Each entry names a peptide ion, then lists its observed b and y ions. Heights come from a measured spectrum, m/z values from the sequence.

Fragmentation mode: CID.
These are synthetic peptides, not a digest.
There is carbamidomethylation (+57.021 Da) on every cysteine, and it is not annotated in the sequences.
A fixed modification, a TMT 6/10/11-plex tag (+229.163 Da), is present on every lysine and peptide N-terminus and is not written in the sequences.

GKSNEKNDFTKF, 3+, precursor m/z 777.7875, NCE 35
312.700	1	y3 2+
386.234	2	y4 2+
423.266	2	b4 2+
487.787	6	b5 2+
523.344	16	y2
624.392	21	y3
644.450	10	b2
666.416	20	b6 2+
679.398	48	y7 2+
723.438	100	b7 2+
731.482	14	b3
743.919	8	y8 2+
771.460	41	y4
780.951	28	b8 2+
800.940	8	y9 2+
844.456	13	y10 2+
845.525	12	b4
854.485	18	b9 2+
886.487	13	y5
905.009	10	b10 2+
974.567	27	b5
1000.530	20	y6
1023.085	4	y11 2+
1331.825	5	b6
1357.788	4	y7
1445.868	1	b7
1560.895	4	b8
1687.906	1	y10

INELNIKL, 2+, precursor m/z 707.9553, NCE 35
343.254	15	b1
457.297	8	b2
489.360	27	y2
586.340	33	b3
602.444	11	y3
642.408	100	b7 2+
716.487	12	y4
813.467	20	b5
829.571	27	y5
926.551	21	b6
958.613	8	y6
1072.656	43	y7

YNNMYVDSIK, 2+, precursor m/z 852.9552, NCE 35
376.276	28	y1
393.234	6	b1
489.360	4	y2
507.276	6	b2
576.392	100	y3
621.319	10	b3
691.419	15	y4
752.360	13	b4
790.487	12	y5
915.423	14	b5
953.551	12	y6
1014.492	10	b6
1084.591	11	y7
1129.519	70	b7
1198.634	5	y8
1216.551	6	b8
1312.677	10	y9
1329.635	13	b9